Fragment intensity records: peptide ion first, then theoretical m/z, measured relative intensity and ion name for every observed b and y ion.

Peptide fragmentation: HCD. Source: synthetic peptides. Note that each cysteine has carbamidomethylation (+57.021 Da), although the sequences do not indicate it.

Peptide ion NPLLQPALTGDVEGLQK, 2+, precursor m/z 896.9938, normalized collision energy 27
1227.658, 1.000 y12
325.187, 0.452 b3
438.271, 0.312 b4
566.330, 0.224 b5
212.103, 0.172 b2
1355.717, 0.155 y13
1468.801, 0.124 y14
946.484, 0.089 y9
845.436, 0.069 y8
839.972, 0.060 y16 2+
445.277, 0.053 y4
1059.568, 0.051 y10
673.388, 0.048 y6
1130.605, 0.041 y11
574.320, 0.035 y5
614.333, 0.030 y12 2+
275.171, 0.023 y2
847.504, 0.019 b8
734.420, 0.016 b7
1581.885, 0.012 y15
147.113, 0.011 y1
678.362, 0.011 y13 2+
1120.600, 0.011 b11
388.255, 0.010 y3
663.382, 0.009 b6
788.415, 0.008 y7

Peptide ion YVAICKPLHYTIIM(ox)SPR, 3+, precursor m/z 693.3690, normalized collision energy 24
908.484, 1.000 y15 2+
816.423, 0.388 y13 2+
263.139, 0.261 b2
872.966, 0.247 y14 2+
672.361, 0.238 y11 2+
334.176, 0.188 b3
833.455, 0.145 y7
736.408, 0.102 y12 2+
996.518, 0.095 y8
623.326, 0.089 b10 2+
619.323, 0.083 y5
541.794, 0.077 b9 2+
732.407, 0.067 y6
673.850, 0.060 b11 2+
567.292, 0.044 y9 2+
730.392, 0.044 b12 2+
958.018, 0.038 y16 2+
623.834, 0.037 y10 2+
1343.714, 0.032 y11
945.523, 0.031 b8
506.239, 0.029 y4
447.260, 0.028 b4
498.763, 0.021 y8 2+
175.119, 0.019 y1
1082.582, 0.015 b9
359.204, 0.015 y3
272.172, 0.013 y2
860.452, 0.012 b14 2+
832.439, 0.011 b7
903.968, 0.011 b15 2+
735.386, 0.010 b6

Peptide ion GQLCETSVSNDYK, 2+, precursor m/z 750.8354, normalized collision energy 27
186.087, 1.000 b2
1202.499, 0.527 y10
626.278, 0.437 y5
913.426, 0.425 y8
1042.469, 0.406 y9
299.171, 0.327 b3
812.378, 0.305 y7
1315.583, 0.258 y11
310.176, 0.182 y2
658.295, 0.181 y11 2+
725.346, 0.154 y6
601.753, 0.124 y10 2+
539.246, 0.091 y4
459.202, 0.068 b4
425.203, 0.059 y3
147.113, 0.058 y1
588.245, 0.047 b5
689.292, 0.038 b6
875.393, 0.020 b8
776.324, 0.016 b7
722.325, 0.013 y12 2+
1191.495, 0.009 b11
962.425, 0.005 b9
1076.468, 0.003 b10
1354.558, 0.002 b12